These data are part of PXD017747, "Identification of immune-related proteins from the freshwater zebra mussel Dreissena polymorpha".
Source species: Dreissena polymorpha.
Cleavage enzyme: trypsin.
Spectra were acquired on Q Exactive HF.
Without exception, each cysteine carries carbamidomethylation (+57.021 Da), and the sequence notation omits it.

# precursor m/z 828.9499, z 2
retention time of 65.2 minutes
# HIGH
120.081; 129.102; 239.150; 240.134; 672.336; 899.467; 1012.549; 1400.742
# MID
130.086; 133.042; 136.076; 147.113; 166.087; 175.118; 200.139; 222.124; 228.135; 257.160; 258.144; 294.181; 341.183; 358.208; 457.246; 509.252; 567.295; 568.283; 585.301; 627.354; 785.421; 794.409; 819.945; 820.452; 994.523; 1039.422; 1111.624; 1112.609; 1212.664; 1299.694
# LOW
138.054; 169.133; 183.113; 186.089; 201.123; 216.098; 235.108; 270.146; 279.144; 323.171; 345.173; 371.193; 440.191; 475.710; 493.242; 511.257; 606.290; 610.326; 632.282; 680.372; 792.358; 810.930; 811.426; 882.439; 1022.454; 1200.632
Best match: QKTSTVINLSQYFK
Estimated confidence: confident, 99%
Next best: -
Monoisotopic mass: 1655.8883 Da | Error: -1.8 ppm | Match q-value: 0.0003 | Protein: Vitellogenin domain-containing protein (DPMN_192633, A0A9D4BFA6) | Position in protein: 676-689 | Protein's organism: Dreissena polymorpha | Measured neutral mass: 1655.885 Da | Order not fixed by the main ion series: Q1-K2
Matched peaks:
  147.113 y(1)
  294.181 y(2)
  457.246 y(3)
  585.301 y(4)
  672.336 y(5)
  785.421 y(6)
  899.467 y(7)
  1012.549 y(8)
  1111.624 y(9)
  1212.664 y(10)
  1299.694 y(11)
  1400.742 y(12)
  257.160 b(2)
  358.208 b(3)
  129.102 y(1)-H2O
  130.086 y(1)-NH3
  567.295 y(4)-H2O
  568.283 y(4)-NH3
  882.439 y(7)-NH3
  994.523 y(8)-H2O
  239.150 b(2)-H2O
  240.134 b(2)-NH3
  341.183 b(3)-NH3
  627.354 b(6)-H2O
  819.945 precursor-H2O 2+
  183.113 internal TV-H2O
  200.139 internal IN-CO
  201.123 internal TV
  216.098 internal SQ
  228.135 internal IN
  120.081 F immonium
  136.076 Y immonium
  820.452 precursor-H2O 2+ iso1